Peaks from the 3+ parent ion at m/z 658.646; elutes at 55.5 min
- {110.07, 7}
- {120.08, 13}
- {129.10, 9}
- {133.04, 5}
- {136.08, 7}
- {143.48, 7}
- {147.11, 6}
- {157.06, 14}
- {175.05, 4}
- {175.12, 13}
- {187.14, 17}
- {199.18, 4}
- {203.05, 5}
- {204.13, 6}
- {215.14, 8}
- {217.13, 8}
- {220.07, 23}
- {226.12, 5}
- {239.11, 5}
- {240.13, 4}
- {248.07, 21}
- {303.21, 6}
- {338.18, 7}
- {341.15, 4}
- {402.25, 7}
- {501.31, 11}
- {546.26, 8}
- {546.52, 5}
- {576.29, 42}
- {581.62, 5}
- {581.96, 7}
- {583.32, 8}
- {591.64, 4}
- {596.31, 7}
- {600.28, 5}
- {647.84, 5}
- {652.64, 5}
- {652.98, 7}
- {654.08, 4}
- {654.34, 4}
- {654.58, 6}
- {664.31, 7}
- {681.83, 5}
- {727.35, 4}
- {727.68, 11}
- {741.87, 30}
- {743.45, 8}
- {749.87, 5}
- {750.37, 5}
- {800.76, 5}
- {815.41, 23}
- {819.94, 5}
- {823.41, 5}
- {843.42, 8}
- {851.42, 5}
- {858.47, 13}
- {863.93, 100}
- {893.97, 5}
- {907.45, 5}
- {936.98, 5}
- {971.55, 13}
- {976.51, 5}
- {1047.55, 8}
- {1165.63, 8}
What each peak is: 110.07 -> imm. H; 120.08 -> imm. F; 133.04 -> a1; 175.12 -> y1; 220.07 -> a2; 248.07 -> b2; 402.25 -> y3; 501.31 -> y4; 576.29 -> y14^3+; 583.32 -> y9^2+; 647.84 -> y10^2+; 652.64 -> precursor-H2O^3+; 652.98 -> precursor-H2O^3+ M+1; 741.87 -> y12^2+; 743.45 -> y6; 815.41 -> y13^2+; 858.47 -> y7; 863.93 -> y14^2+; 907.45 -> y15^2+; 971.55 -> y8; 1165.63 -> y9
Putative peptide: C(+57.02)SPFGMEH(+57.02)LDEIVVQR
Probability: 0.90
Elemental formula: C84H132N24O27S2; Share of listed intensity explained: 58%; Bonds covered: 12 of 15; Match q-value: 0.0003; From protein: Mitotic chromosome and X-chromosome-associated protein mix-1 (mix-1, Q09591); Residues: 86-101; Taxon: Caenorhabditis elegans; Precursor neutral mass: 1972.916 Da; Residues whose order the peaks leave open: G5-M6, E11-I12, V14-Q15

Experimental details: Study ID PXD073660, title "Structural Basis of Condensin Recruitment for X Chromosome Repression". The sample analysed here came from Caenorhabditis elegans. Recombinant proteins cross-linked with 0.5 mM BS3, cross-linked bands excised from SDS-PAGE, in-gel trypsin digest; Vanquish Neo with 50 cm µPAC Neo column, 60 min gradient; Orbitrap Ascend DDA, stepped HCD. Conditions of this sample: treatment: BS3 cross-linking; dose: 0.5 mM BS3; extract: in-gel trypsin digest of cross-linked bands. The digest was prepared with trypsin. Which instrument? Orbitrap Ascend.